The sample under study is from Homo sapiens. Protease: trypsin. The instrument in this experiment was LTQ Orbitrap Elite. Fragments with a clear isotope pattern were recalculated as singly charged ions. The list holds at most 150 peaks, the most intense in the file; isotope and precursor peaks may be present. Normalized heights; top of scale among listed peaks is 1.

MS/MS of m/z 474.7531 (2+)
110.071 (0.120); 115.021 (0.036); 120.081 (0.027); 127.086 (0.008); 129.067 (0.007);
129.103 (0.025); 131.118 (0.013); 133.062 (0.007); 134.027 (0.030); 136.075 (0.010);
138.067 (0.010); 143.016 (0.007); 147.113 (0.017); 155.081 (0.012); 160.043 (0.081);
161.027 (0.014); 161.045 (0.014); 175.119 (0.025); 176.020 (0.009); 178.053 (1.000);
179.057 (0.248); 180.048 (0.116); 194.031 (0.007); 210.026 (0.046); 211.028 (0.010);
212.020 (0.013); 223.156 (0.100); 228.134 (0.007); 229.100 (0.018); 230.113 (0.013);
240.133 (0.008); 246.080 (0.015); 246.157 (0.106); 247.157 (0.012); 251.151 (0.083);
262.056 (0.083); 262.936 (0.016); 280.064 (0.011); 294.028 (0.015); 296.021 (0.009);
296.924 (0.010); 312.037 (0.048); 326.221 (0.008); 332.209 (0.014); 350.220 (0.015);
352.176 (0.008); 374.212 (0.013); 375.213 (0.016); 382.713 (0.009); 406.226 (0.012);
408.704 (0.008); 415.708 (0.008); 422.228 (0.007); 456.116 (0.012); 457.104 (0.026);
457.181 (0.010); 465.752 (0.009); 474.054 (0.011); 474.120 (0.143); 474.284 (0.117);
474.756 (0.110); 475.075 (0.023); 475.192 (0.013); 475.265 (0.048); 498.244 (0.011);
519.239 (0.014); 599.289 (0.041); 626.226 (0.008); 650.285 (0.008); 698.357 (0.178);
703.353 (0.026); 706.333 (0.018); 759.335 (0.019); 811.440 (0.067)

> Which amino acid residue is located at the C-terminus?
R = arginine.

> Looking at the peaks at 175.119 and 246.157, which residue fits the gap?
Subtraction gives 71.038, which matches the residue mass of alanine (A) (71.037).

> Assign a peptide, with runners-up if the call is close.
HLVTHDAR
Match probability: 99%

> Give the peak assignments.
{"175.119": "y1", "246.157": "y2", "498.244": "y4", "599.289": "y5", "698.357": "y6", "811.440": "y7", "406.226": "y7++", "251.151": "b2", "350.220": "b3", "703.353": "b6", "352.176": "b6++", "332.209": "b3-H2O", "223.156": "a2", "465.752": "p-H2O++", "474.756": "p++", "110.071": "imm. H"}

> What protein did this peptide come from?
Small ribosomal subunit protein eS4, X isoform (RPS4X, P62701), residues 138 to 145 (shared; other genes: 2).

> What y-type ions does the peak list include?
y1, y2, y4, y5, y6 and y7.